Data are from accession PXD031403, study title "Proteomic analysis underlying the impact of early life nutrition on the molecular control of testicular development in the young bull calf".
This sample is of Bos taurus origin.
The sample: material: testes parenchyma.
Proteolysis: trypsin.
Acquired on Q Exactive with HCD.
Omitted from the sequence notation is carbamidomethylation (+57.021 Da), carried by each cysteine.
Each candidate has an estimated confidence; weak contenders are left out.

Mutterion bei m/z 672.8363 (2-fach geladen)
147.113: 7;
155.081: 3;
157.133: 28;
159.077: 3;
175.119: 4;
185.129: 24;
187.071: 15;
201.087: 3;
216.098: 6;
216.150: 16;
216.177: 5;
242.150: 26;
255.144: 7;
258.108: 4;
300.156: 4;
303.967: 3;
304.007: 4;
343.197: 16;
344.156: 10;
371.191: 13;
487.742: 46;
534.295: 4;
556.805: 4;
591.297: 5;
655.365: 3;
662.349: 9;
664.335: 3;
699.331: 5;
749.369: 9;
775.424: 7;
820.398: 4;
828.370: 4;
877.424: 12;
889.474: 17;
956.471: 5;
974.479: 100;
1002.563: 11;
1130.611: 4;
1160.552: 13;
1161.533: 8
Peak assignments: 974.48 is y10, 487.74 is y10 2+, 157.13 is a2, 242.15 is b3, 185.13 is b2, 343.20 is a4, 187.07 is internal-GE, 1160.55 is y12, 371.19 is b4, 877.42 is y9, 749.37 is y7, 147.11 is y1, 216.10 is internal-GAS, 591.30 is y5, 956.47 is y10-H2O, 820.40 is y8, 300.16 is internal-LGE, 155.08 is internal-PG, 159.08 is internal-AS
Top candidate: ALGEPGASASEVEK, very high, 99%
Modifications: none | Formula: C56H93N15O23 | Theoretical neutral mass: 1343.6569 Da | Mass error: +0.9 ppm | Backbone bonds with an ion: 8 of 13 | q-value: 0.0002 | Protein's organism: Bos taurus